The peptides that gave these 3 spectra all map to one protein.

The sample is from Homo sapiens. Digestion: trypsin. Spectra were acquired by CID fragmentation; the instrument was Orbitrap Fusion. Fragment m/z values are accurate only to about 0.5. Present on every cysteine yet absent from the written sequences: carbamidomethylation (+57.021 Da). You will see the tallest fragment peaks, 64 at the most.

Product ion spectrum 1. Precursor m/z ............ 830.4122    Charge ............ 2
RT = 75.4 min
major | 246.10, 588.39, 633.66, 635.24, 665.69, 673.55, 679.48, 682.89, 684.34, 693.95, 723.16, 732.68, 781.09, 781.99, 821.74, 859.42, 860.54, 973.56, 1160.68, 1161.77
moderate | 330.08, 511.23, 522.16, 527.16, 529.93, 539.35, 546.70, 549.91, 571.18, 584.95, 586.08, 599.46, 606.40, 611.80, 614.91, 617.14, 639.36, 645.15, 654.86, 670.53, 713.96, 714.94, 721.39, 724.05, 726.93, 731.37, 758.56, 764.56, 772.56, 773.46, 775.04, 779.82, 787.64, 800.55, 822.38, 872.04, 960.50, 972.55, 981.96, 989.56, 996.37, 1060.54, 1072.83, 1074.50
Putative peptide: LCGPCSVQAVVLNDK
Reliability: confident, 99%
Explained peaks:
- 758.56: y7
- 1072.83: y10
- 617.14: y11²⁺
- 665.69: y12²⁺
- 693.95: y13²⁺
- 973.56: b9
- 670.53: y6-NH3
- 246.10: a2
- 588.39: y5 or b5
- 821.74: prec-H2O²⁺

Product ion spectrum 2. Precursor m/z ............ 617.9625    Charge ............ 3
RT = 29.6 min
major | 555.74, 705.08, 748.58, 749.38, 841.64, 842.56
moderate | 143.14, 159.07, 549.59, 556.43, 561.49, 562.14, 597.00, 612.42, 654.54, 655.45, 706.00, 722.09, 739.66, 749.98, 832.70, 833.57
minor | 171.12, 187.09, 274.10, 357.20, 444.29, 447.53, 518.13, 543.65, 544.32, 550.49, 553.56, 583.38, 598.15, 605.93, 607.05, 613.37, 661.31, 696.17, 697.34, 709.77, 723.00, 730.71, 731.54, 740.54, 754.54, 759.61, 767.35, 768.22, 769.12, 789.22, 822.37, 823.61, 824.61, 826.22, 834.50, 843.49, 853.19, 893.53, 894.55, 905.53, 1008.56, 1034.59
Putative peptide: GLWSTDSAEEDKETKR
Reliability: confident, 99%
Explained peaks:
- 661.31: y5
- 1034.59: y8
- 553.56: y9²⁺
- 597.00: y10²⁺
- 654.54: y11²⁺
- 705.08: y12²⁺
- 748.58: y13²⁺
- 841.64: y14²⁺
- 561.49: y14³⁺
- 171.12: b2
- 357.20: b3
- 444.29: b4
- 544.32: y9-H2O²⁺
- 143.14: a2
- 832.70: y14-H2O²⁺ or y14-NH3²⁺
- 159.07: Imm-W

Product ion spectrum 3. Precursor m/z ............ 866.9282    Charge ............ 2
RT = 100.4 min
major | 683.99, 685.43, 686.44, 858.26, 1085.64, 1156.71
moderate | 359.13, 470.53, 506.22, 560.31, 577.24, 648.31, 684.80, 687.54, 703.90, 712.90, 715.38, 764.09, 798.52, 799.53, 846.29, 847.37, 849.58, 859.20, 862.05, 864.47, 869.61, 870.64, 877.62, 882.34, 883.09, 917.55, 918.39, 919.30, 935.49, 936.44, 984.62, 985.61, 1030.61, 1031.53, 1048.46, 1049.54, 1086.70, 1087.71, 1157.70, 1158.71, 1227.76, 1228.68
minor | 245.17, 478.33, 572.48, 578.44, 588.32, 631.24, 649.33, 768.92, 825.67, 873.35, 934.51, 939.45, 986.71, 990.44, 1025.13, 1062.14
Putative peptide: DENFAATDAIPSNVLR
Reliability: confident, 99%
Explained peaks:
- 588.32: y5
- 685.43: y6
- 798.52: y7
- 869.61: y8
- 984.62: y9
- 1085.64: y10
- 1156.71: y11
- 1227.76: y12
- 245.17: b2
- 359.13: b3
- 506.22: b4
- 577.24: b5
- 648.31: b6
- 864.47: b8
- 935.49: b9
- 1048.46: b10
- 560.31: b5-NH3
- 631.24: b6-NH3
- 846.29: b8-H2O
- 917.55: b9-H2O
- 1030.61: b10-H2O
- 1031.53: b10-NH3
- 478.33: a4
- 858.26: prec-H2O²⁺
- 649.33: b6 13C
- 686.44: y6 13C
- 870.64: y8 13C
- 936.44: b9 13C
- 985.61: y9 13C
- 1086.70: y10 13C
- 1157.70: y11 13C

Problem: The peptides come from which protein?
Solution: M-phase phosphoprotein 8 (MPHOSPH8, Q99549).

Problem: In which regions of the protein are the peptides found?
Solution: GLWSTDSAEEDKETKR (397-412), DENFAATDAIPSNVLR (556-571), LCGPCSVQAVVLNDK (798-812).

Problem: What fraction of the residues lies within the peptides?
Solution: Covered residues: 47/860 (5%).